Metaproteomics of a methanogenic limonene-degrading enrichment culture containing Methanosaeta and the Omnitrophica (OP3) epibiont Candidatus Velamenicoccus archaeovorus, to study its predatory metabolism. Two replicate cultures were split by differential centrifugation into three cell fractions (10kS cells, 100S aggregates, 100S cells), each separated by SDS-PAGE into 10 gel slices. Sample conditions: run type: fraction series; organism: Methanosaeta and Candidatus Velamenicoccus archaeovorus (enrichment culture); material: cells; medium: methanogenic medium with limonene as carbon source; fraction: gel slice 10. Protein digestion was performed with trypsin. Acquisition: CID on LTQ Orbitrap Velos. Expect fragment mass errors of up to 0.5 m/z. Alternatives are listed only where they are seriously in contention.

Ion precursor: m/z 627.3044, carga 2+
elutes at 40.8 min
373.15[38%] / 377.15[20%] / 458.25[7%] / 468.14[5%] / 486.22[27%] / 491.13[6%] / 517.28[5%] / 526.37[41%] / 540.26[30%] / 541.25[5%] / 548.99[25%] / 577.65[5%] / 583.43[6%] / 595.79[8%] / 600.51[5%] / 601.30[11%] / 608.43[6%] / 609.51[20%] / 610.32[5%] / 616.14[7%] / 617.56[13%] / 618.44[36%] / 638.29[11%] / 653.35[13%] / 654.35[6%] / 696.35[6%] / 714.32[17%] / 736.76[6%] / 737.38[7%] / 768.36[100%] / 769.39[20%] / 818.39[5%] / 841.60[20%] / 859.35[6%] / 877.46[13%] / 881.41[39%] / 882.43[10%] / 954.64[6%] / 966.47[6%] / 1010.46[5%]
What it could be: {"SDK(+42.01)IDLYSDR": "85%", "(+42.01)-SDKIDLYSDR": "5%"}
These differ only in where the modification sits.
Calculated mass: 1252.5935 Da
Error: +0.6 ppm
Intensity explained: 72%
Cleavages seen: 6 of 9
Residues whose order the peaks leave open: S1-D2, S8-R10
Identified fragments for the leading candidate:
377.15,y3
540.26,y4
653.35,y5
768.36,y6
881.41,y7
526.37,y8++
373.15,b3
486.22,b4
601.30,b5
714.32,b6
877.46,b7
517.28,y8-H2O++
468.14,b4-H2O
696.35,b6-H2O
859.35,b7-H2O
458.25,a4
618.44,p-H2O++
541.25,y4 iso1
654.35,y5 iso1
769.39,y6 iso1
882.43,y7 iso1